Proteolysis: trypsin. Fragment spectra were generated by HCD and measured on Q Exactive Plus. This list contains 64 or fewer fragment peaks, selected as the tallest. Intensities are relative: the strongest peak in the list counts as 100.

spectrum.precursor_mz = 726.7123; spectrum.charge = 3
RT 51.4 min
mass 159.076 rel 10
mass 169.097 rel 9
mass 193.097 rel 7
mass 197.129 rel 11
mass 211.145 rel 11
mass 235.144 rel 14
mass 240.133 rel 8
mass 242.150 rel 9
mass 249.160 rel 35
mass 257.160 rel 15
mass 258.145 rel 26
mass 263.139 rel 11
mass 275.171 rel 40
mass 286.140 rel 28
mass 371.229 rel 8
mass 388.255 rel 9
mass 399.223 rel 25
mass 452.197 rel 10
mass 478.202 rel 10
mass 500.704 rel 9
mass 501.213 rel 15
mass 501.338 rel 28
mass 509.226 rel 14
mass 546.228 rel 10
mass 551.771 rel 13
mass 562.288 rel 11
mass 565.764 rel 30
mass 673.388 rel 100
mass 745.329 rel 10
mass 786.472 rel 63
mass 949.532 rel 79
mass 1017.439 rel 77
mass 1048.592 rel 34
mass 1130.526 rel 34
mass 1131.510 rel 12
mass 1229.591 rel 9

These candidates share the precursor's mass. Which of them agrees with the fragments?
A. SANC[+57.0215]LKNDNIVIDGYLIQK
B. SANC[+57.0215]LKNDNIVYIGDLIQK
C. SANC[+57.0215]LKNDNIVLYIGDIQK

Select B (SANC[+57.0215]LKNDNIVYIGDLIQK). Totals of matched b and y ions: 13 for A, 15 for B and 13 for C.

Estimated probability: 99%
Marked peaks: 159.08 = b2, 235.14 = internal VY-CO, 242.15 = internal IQ, 257.16 = y2-H2O, 258.15 = y2-NH3, 263.14 = internal VY, 275.17 = y2, 286.14 = internal IGD, 371.23 = y3-NH3, 388.26 = y3, 399.22 = internal IGDL, 452.20 = b8 2+, 500.70 = b9-NH3 2+, 501.34 = y4, 509.23 = b9 2+, 546.23 = b5, 565.76 = b10 2+, 673.39 = y6, 786.47 = y7, 949.53 = y8, 1017.44 = b9, 1048.59 = y9, 1130.53 = b10, 1229.59 = b11